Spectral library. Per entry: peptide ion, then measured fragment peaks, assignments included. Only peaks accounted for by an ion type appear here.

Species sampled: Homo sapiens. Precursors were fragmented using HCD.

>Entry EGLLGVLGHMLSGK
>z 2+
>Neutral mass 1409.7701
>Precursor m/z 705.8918
m/z, Relative intensity, ion
102.055, 96, a1
104.053, 55, Imm-M
110.072, 47, Imm-H
129.102, 253, y1-H2O
130.086, 27, y1-NH3
147.113, 42, y1
169.061, 46, b2-H2O
171.113, 35, GL internal
186.124, 40, y2-H2O
187.071, 534, b2
201.122, 58, LS internal
204.134, 121, y2
270.182, 51, LGV internal
272.160, 147, a3
282.145, 89, b3-H2O
284.196, 53, GLL internal
291.166, 291, y3
300.155, 648, b3
308.171, 34, LGH internal
326.129, 55, GHM internal
382.193, 30, HML internal
395.229, 51, b4-H2O
404.251, 143, y4
421.730, 36, y8(2+)
439.213, 89, LGHM internal
442.265, 121, a5
452.250, 185, b5-H2O
470.260, 45, b5
499.778, 133, y10(2+)
535.293, 140, y5
541.336, 54, a6
551.320, 35, b6-H2O
556.317, 205, y11(2+)
569.324, 51, b6
612.862, 105, y12(2+)
672.348, 188, y6
696.881, 169, precursor-H2O(2+)
697.388, 175, precursor-H2O(2+) isotope
729.370, 619, y7
842.455, 670, y8
858.482, 39, b9-H2O
941.518, 199, y9
998.544, 999, y10
1111.625, 283, y11
Confidence: 0.99

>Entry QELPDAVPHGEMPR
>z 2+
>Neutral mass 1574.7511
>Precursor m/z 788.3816
m/z, Relative intensity, ion
110.071, 58, Imm-H
175.119, 145, y1
213.087, 139, PD internal
230.114, 120, a2
240.098, 141, b2-H2O
241.080, 69, b2-NH3
243.134, 16, EL internal
255.143, 16, y2-NH3
258.108, 379, b2
272.170, 75, y2
284.124, 216, PDA internal
286.136, 17, DAV internal
343.198, 16, a3
353.181, 134, b3-H2O
354.167, 30, b3-NH3
371.192, 283, b3
397.205, 25, LPDA internal
403.209, 31, y3
412.194, 72, y7(2+)
552.224, 20, PHGEM internal
566.244, 90, b5-NH3
587.289, 25, b11(2+)
589.272, 88, y5
603.288, 181, y11(2+)
637.281, 93, b6-NH3
659.836, 112, y12(2+)
725.375, 24, a7
726.332, 32, y6
735.365, 20, b7-H2O
736.350, 23, b7-NH3
753.364, 23, b7
779.379, 188, precursor-H2O(2+)
779.874, 240, precursor-NH3(2+)
823.386, 999, y7
922.447, 87, y8
993.488, 191, y9
1108.514, 68, y10
1188.525, 27, y11-NH3
1205.572, 767, y11
1318.645, 83, y12
Confidence: 0.99

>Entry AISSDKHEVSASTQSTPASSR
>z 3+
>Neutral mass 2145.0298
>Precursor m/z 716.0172
m/z, Relative intensity, ion
157.134, 569, a2
175.118, 69, y1
185.128, 112, b2
189.087, 58, ST internal
230.114, 62, TQ internal
259.139, 121, y5(2+)
434.714, 67, b8(2+)
517.271, 740, y5
606.796, 92, b12(2+)
618.321, 260, y6
705.353, 999, y7
816.386, 107, y8-NH3
833.412, 318, y8
868.418, 89, b8
934.455, 140, y9
972.468, 96, y19-H2O(2+)
1021.488, 148, y10
1179.573, 113, y12
Confidence: 0.99